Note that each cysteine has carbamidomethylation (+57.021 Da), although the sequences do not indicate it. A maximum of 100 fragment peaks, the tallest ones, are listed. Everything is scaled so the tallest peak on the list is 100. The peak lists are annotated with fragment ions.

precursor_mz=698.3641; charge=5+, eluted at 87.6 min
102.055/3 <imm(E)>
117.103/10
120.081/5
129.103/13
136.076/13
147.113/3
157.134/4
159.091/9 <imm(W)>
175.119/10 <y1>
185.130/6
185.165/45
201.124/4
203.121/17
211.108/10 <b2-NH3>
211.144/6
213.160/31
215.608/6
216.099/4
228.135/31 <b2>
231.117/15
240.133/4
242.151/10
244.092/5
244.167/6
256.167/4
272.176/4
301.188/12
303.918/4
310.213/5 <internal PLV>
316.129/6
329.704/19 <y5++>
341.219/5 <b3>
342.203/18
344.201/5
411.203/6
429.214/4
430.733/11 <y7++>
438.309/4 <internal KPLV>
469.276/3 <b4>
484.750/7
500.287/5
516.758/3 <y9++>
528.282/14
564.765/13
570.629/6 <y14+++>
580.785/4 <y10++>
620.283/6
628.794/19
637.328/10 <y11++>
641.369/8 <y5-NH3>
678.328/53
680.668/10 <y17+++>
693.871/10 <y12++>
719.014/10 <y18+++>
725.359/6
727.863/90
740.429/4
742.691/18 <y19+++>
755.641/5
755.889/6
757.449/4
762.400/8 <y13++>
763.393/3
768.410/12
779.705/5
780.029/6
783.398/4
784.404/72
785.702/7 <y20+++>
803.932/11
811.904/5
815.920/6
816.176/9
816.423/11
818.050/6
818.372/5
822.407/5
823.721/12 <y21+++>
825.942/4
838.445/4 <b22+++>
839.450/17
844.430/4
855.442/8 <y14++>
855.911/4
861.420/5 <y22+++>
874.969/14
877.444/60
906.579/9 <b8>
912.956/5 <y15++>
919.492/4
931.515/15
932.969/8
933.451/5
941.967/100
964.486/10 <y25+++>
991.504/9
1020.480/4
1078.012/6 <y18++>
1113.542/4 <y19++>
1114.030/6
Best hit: VQLQKPLVLNEADNTDWHLLQGDSDVRVER
Match confidence: very high, 99%
Calculated monoisotopic mass: 3486.7855 Da
Intensity explained: 23%
Cleavages seen: 21 of 29
Protein: Kunitz-type protease inhibitor 1 (Spint1, Q9R097)
Protein positions: 167-196
Taxon: Mus musculus
Precursor neutral mass: 3486.784 Da
Order not fixed by the main ion series: V1-Q2, P6-V8, N14-T15, S24-D25, V26-E29

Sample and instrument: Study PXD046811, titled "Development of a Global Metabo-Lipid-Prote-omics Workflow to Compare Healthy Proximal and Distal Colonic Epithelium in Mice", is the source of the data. The sample was prepared from Mus musculus. Recorded for this sample: genotype: wild type; health: healthy. Peptides were produced with trypsin as the protease. The mass spectrometer used was Q Exactive HF-X, with HCD as the fragmentation method.